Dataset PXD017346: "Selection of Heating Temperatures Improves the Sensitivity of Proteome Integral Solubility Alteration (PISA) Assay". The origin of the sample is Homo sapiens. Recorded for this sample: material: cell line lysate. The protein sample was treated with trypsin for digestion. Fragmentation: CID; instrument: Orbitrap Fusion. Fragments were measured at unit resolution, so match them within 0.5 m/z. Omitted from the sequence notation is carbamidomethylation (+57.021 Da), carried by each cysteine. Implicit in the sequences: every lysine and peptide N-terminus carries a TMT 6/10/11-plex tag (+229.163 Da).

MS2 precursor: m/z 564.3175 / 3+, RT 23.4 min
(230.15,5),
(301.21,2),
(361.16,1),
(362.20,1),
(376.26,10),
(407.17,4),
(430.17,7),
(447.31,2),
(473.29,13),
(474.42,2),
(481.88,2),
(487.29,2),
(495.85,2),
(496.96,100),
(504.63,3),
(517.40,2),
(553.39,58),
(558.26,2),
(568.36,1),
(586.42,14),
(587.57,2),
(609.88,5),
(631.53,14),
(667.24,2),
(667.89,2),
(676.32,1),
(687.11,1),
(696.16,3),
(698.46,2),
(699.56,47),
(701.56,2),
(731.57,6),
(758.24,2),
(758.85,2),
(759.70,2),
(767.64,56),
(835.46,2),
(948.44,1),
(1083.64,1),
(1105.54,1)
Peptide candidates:
#1 AEGPDVAVDLPK, carrying a sodium ion in place of a proton (+21.982 Da) at an undetermined site | very likely, 90%
Marked peaks:
b1	301.21
y1	376.26
b2	430.17
y2	473.29
y2+i	474.42
b3	487.29
y7(2+)	496.96
b9(2+)	553.39
p-18(3+)	558.26
y3	586.42
y3+i	587.57
b10(2+)	609.88
y10(2+)	631.53
y11(2+)	696.16
b9	1105.54